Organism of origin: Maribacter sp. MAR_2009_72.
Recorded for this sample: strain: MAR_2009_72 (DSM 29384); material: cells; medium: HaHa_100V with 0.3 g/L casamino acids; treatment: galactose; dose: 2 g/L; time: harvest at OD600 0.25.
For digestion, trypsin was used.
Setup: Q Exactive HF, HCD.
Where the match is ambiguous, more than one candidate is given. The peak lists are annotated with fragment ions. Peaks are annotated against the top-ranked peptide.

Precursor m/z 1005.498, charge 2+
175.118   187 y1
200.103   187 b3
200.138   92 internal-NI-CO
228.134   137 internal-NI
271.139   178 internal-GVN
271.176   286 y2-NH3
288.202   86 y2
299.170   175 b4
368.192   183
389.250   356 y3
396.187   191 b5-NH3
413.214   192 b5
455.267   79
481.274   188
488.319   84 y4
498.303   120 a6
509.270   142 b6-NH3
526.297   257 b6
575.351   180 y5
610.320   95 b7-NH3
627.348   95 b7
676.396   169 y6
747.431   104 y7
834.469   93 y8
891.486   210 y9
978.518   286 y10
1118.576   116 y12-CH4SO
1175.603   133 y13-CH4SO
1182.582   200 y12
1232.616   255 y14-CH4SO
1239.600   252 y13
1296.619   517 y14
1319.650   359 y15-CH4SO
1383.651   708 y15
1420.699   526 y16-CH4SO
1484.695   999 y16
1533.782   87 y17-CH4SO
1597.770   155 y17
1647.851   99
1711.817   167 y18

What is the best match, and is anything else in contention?
AAGVNITSGGGM(+15.99)SGSATSVTIR (secure)